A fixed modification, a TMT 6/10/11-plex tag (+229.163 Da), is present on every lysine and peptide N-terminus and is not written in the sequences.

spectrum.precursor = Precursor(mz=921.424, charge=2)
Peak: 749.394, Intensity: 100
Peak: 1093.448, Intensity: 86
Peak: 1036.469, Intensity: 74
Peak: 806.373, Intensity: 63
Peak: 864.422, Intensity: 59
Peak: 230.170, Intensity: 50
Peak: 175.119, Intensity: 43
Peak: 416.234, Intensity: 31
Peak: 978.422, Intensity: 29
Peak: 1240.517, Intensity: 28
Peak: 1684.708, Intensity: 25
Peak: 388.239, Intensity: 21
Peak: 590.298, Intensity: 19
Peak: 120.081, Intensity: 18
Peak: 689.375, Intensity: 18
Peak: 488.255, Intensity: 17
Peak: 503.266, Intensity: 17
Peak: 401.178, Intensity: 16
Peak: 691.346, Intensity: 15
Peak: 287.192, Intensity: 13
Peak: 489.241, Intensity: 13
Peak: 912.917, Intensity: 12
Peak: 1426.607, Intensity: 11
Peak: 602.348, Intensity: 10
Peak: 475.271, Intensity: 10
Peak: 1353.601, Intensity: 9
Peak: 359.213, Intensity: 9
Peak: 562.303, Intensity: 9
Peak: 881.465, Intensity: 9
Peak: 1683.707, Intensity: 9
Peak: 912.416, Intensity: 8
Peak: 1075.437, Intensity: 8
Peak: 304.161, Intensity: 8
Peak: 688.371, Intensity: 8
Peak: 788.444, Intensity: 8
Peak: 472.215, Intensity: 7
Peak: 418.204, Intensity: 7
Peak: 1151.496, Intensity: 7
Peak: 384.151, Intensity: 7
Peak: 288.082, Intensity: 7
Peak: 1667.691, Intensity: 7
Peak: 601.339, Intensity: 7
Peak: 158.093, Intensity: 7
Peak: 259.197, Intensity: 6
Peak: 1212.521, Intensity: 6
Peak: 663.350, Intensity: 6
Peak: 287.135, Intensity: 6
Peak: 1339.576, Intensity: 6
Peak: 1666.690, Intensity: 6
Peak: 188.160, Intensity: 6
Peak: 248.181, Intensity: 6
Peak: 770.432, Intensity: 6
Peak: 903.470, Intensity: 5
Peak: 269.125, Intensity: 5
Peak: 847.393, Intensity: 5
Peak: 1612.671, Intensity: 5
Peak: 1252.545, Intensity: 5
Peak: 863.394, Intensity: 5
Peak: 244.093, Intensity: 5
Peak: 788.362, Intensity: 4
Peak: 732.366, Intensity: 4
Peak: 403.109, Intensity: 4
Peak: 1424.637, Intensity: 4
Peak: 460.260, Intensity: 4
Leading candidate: GESSTDGDDFLANER (99%)
Mods: only the fixed ones
Molecular formula: C72[13C]4H117N20[15N]O32
Share of listed intensity explained: 83%
Cleavages seen: 14 of 14
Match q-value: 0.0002
Order not fixed by the main ion series: none
Peak annotations:
Peak: 749.394, Intensity: 100 <y6>
Peak: 1093.448, Intensity: 86 <b9>
Peak: 1036.469, Intensity: 74 <y9>
Peak: 806.373, Intensity: 63 <b6>
Peak: 864.422, Intensity: 59 <y7>
Peak: 230.170, Intensity: 50 <whole tag>
Peak: 175.119, Intensity: 43 <y1>
Peak: 416.234, Intensity: 31 <b2>
Peak: 978.422, Intensity: 29 <b8>
Peak: 1240.517, Intensity: 28 <b10>
Peak: 1684.708, Intensity: 25 <?>
Peak: 388.239, Intensity: 21 <a2>
Peak: 590.298, Intensity: 19 <b4>
Peak: 120.081, Intensity: 18 <imm. F>
Peak: 689.375, Intensity: 18 <?>
Peak: 488.255, Intensity: 17 <?>
Peak: 503.266, Intensity: 17 <b3>
Peak: 401.178, Intensity: 16 <y3-NH3>
Peak: 691.346, Intensity: 15 <b5>
Peak: 287.192, Intensity: 13 <b1>
Peak: 489.241, Intensity: 13 <y4>
Peak: 912.917, Intensity: 12 <p-H2O++ 13C>
Peak: 1426.607, Intensity: 11 <y13>
Peak: 602.348, Intensity: 10 <?>
Peak: 475.271, Intensity: 10 <a3>
Peak: 1353.601, Intensity: 9 <b11>
Peak: 359.213, Intensity: 9 <?>
Peak: 562.303, Intensity: 9 <a4>
Peak: 881.465, Intensity: 9 <?>
Peak: 1683.707, Intensity: 9 <?>
Peak: 912.416, Intensity: 8 <p-H2O++>
Peak: 1075.437, Intensity: 8 <b9-H2O>
Peak: 304.161, Intensity: 8 <y2>
Peak: 688.371, Intensity: 8 <?>
Peak: 788.444, Intensity: 8 <?>
Peak: 472.215, Intensity: 7 <y4-NH3>
Peak: 418.204, Intensity: 7 <y3>
Peak: 1151.496, Intensity: 7 <y10>
Peak: 384.151, Intensity: 7 <?>
Peak: 288.082, Intensity: 7 <int. DGD>
Peak: 1667.691, Intensity: 7 <?>
Peak: 601.339, Intensity: 7 <?>
Peak: 158.093, Intensity: 7 <y1-NH3>
Peak: 259.197, Intensity: 6 <a1>
Peak: 1212.521, Intensity: 6 <a10>
Peak: 663.350, Intensity: 6 <a5>
Peak: 287.135, Intensity: 6 <y2-NH3>
Peak: 1339.576, Intensity: 6 <y12>
Peak: 1666.690, Intensity: 6 <?>
Peak: 188.160, Intensity: 6 <?>
Peak: 248.181, Intensity: 6 <?>
Peak: 770.432, Intensity: 6 <?>
Peak: 903.470, Intensity: 5 <?>
Peak: 269.125, Intensity: 5 <?>
Peak: 847.393, Intensity: 5 <y7-NH3>
Peak: 1612.671, Intensity: 5 <?>
Peak: 1252.545, Intensity: 5 <y11>
Peak: 863.394, Intensity: 5 <b7>
Peak: 244.093, Intensity: 5 <int. NE>
Peak: 788.362, Intensity: 4 <b6-H2O>
Peak: 732.366, Intensity: 4 <y6-NH3>
Peak: 403.109, Intensity: 4 <int. DGDD>
Peak: 1424.637, Intensity: 4 <b12>
Peak: 460.260, Intensity: 4 <?>

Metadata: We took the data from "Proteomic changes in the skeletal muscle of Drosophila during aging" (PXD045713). Taxonomy: Drosophila melanogaster. Conditions of this sample: run type: fraction series; strain: w1118; material: thorax (skeletal muscle), male; mixed conditions: age 1 week and 8 weeks; fraction: 15. Proteins were digested with trypsin. Spectra were recorded on Orbitrap Fusion using HCD fragmentation.